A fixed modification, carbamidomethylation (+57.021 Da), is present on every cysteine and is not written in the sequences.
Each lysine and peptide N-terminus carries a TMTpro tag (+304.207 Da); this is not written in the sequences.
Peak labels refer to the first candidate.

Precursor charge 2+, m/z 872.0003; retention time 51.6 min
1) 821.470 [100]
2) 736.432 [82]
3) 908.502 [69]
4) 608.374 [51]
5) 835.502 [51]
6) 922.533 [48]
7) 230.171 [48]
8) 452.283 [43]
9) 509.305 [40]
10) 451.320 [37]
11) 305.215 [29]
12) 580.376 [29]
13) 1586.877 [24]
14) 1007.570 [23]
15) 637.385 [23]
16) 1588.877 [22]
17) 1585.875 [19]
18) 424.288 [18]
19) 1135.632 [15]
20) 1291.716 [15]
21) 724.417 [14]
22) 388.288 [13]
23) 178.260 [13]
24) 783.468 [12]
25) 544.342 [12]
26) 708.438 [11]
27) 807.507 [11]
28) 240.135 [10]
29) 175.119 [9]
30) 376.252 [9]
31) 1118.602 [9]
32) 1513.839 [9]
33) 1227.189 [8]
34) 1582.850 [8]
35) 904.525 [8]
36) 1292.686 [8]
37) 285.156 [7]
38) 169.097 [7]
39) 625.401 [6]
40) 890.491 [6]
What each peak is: 821.470 -> y5 | 736.432 -> b4 | 908.502 -> y6 | 608.374 -> b3 | 835.502 -> b5 | 922.533 -> b6 | 452.283 -> b1 | 509.305 -> b2 | 451.320 -> y1 | 305.215 -> intact tag | 580.376 -> a3 | 1007.570 -> y7 | 637.385 -> y3 | 424.288 -> a1 | 1135.632 -> y8 | 1291.716 -> y10 | 724.417 -> y4 | 708.438 -> a4 | 807.507 -> a5 | 1118.602 -> y8-NH3 | 904.525 -> b6-H2O | 1292.686 -> b10 | 285.156 -> int. GVQ | 890.491 -> y6-H2O
Putative peptide: FGVQVSPSGEK (firm)
Mods: only the fixed ones
Chemical formula: C66[13C]14H129N15[15N]4O23
Explained intensity: 77%
Bond coverage: 9 of 10
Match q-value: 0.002
Protein match: NADH dehydrogenase [ubiquinone] iron-sulfur protein 6, mitochondrial (Ndufs6, P52503)
Observed mass: 1741.986 Da
Cleavage: one end was not made by the enzyme
Order not shown by the fragments: G9-E10

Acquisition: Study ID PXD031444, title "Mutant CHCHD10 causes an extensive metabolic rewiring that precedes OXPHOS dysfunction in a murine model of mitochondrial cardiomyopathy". Taxonomy: Mus musculus. Protein digestion was performed with trypsin. Fragmentation: HCD; instrument: Orbitrap Fusion Lumos.